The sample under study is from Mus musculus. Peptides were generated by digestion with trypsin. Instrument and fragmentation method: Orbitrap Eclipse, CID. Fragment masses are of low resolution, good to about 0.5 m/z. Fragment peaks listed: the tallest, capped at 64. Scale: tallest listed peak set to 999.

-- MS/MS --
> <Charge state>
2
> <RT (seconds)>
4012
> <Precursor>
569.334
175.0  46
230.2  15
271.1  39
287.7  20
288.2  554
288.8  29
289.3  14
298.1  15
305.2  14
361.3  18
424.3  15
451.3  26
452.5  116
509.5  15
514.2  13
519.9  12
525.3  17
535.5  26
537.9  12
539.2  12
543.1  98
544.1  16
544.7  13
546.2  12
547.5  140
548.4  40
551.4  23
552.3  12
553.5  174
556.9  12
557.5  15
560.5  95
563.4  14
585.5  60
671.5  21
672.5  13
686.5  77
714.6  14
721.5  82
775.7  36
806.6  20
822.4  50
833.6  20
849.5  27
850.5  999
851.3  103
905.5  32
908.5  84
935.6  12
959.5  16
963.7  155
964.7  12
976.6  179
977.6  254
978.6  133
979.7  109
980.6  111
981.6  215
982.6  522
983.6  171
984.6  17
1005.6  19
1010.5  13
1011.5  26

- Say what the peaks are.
  175.0 y1 | 288.2 y2 | 452.5 b1 | 535.5 b2-H2O | 553.5 b2 | 560.5 p-H2O++ | 585.5 y5 | 686.5 y6 | 721.5 b4 | 833.6 b5-NH3 | 850.5 b5 | 851.3 b5 13C | 963.7 b6 | 964.7 b6 13C

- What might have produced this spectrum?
  [TMTpro]-FTPAELR (fairly high, 95%)

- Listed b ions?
  b1, b2, b4, b5 and b6.

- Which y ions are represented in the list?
  y1, y2, y5 and y6.

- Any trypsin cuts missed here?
  No, none.